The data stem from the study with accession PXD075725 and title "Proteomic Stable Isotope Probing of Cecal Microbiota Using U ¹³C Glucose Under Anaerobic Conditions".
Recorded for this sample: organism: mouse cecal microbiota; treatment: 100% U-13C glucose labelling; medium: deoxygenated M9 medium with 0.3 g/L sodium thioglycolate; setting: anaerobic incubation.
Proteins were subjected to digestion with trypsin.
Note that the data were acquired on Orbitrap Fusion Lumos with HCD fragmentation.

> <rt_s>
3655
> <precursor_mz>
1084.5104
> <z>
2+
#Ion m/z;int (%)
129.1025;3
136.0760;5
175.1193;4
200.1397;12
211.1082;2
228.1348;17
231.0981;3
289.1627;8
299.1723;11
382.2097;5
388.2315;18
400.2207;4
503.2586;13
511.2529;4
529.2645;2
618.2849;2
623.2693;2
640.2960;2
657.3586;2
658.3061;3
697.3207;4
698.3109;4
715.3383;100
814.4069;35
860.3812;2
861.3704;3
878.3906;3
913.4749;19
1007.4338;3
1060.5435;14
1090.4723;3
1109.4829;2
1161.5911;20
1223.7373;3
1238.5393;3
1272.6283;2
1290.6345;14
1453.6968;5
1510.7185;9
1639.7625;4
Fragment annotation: 175.1193 = y1; 289.1627 = y3; 388.2315 = y4; 503.2586 = y5; 618.2849 = y6; 1161.5911 = y11; 1290.6345 = y12; 1510.7185 = y14; 1639.7625 = y15; 400.2207 = b4; 529.2645 = b5; 658.3061 = b6; 878.3906 = b8; 1007.4338 = b9; 1453.6968 = b13; 1272.6283 = y12-18; 382.2097 = b4-18; 511.2529 = b5-18; 640.2960 = b6-18; 697.3207 = b7-18; 860.3812 = b8-18; 861.3704 = b8-17; 299.1723 = internal-LAN; 136.0760 = immonium Y
Candidates:
1. TLANEEGYESFVIPDDVGGR, 0.95
2. TLANEEGYESFIVPDDVGGR, 0.05
The order of two neighbouring residues is in doubt.
Matched intensity: 40%; Residues the ladder does not order: T1-N4, G7-Y8, S10-I13